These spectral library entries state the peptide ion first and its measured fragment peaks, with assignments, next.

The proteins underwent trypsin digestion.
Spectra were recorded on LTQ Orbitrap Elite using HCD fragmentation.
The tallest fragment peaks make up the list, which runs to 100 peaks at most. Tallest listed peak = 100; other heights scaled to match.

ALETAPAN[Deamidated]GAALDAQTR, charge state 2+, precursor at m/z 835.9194
129.102	8	?
141.102	3	AP-CO internal
157.134	8	a2
169.098	7	AP internal
175.119	4	y1
185.129	13	b2
213.087	4	?
226.119	3	?
232.113	2	?
243.135	3	LE internal
244.131	3	?
244.165	3	?
256.168	3	AAL internal
284.124	5	PAN[Deamidated] internal
302.135	3	ETA internal
314.173	5	b3
326.172	5	?
339.203	4	?
340.188	4	?
341.143	3	PAN[Deamidated]G internal
355.164	8	APAN[Deamidated] internal
373.175	4	?
397.210	10	b4-H2O
412.180	3	PAN[Deamidated]GA internal
415.220	6	b4
423.224	4	y8 2+
436.256	8	?
440.250	5	?
441.237	4	?
458.262	4	a5
464.251	4	?
468.246	15	b5-H2O
475.260	12	y4
486.259	7	b5
590.296	5	y5
593.296	41	y12 2+
628.817	4	y13 2+
650.325	3	?
657.747	6	?
674.400	3	?
676.943	3	?
694.820	3	?
703.375	4	y6
711.195	4	?
712.005	4	?
742.549	4	?
750.305	3	?
757.531	4	?
772.030	4	?
773.593	4	?
774.411	8	y7
774.940	9	?
781.356	4	?
783.407	9	?
793.544	3	?
803.400	4	?
815.247	4	?
817.374	3	?
826.384	4	b9
826.875	3	?
827.389	4	?
829.116	4	?
864.126	5	?
902.467	23	y9
903.488	5	?
1002.494	3	?
1017.494	30	y10
1088.531	7	y11
1129.596	5	?
1167.571	4	y12-H2O
1185.588	100	y12
1188.568	8	?
1256.623	9	y13
1299.650	6	?
1357.671	6	y14
1463.651	5	?
Confidence: 0.99

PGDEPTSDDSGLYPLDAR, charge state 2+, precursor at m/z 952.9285
134.322	12	?
159.091	13	?
187.145	21	?
215.140	20	?
246.156	69	y2
270.110	44	b3
371.156	24	a4
399.152	79	b4
507.021	13	?
529.243	18	?
571.323	100	y5
694.291	13	?
708.791	15	?
719.351	24	?
732.186	15	?
734.383	26	y6
735.377	17	?
754.358	27	?
811.591	19	?
822.966	15	?
825.535	17	?
896.342	16	?
904.474	23	?
908.368	22	?
925.395	42	?
935.391	42	?
936.360	22	?
944.418	21	precursor-NH3 2+
985.831	28	?
991.530	36	y9
1094.508	34	?
1106.547	28	y10
1179.528	18	?
1193.610	15	?
1221.575	26	y11
1263.631	35	?
1334.539	26	b13
1447.739	16	?
1506.708	72	y14
Confidence: 0.99

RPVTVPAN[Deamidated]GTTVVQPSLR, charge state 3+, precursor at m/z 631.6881
120.081	34	?
129.102	14	?
130.086	5	?
136.076	10	?
147.113	11	?
155.071	24	?
173.128	19	VT-CO internal
175.120	24	y1
185.093	22	PS internal
200.103	21	?
201.123	24	VT internal
219.149	28	?
226.119	7	QP internal
228.134	11	y4-NH3 2+
247.142	8	?
259.951	4	?
269.125	22	?
284.124	7	PAN[Deamidated] internal
286.149	16	?
288.204	5	y2
291.673	5	y5-H2O 2+
293.110	7	?
313.150	8	QPS internal
339.132	5	?
341.144	6	PAN[Deamidated]G internal
370.172	15	?
422.240	6	?
445.210	4	?
447.249	9	b9 2+
454.275	8	b4
455.263	5	y4-NH3
472.290	71	y4
488.769	8	b10-H2O 2+
489.752	14	?
497.772	6	b10 2+
504.664	6	?
507.219	9	?
516.285	7	?
517.302	5	?
521.283	7	?
521.772	8	?
525.355	7	a5
530.288	25	?
530.783	21	?
531.266	7	?
539.285	19	b11-H2O 2+
553.347	73	b5
567.807	46	?
571.309	5	?
578.791	12	?
579.313	6	?
583.319	8	y5-NH3
588.817	7	b12-H2O 2+
589.320	13	b12-NH3 2+
600.346	52	y5
600.778	6	?
610.316	7	?
614.347	6	?
619.310	6	?
619.682	8	?
622.322	7	?
623.320	38	?
623.813	22	?
625.999	6	?
670.865	9	y13 2+
693.435	9	?
699.415	100	y6
701.414	8	?
704.933	6	?
706.317	7	?
721.436	32	b7
746.422	45	?
795.401	6	?
798.489	27	y7
834.392	7	?
836.456	18	b8
862.417	6	?
871.488	6	?
893.484	23	b9
899.524	23	y8
910.423	22	?
932.487	26	?
934.475	11	?
948.417	8	?
976.523	7	b10-H2O
978.498	62	?
987.458	5	?
994.524	8	b10
1061.519	13	?
1077.568	27	b11-H2O
1089.519	12	?
1095.589	7	b11
1096.575	7	?
1148.544	5	?
1194.642	5	b12
1844.587	5	?
Confidence: 0.99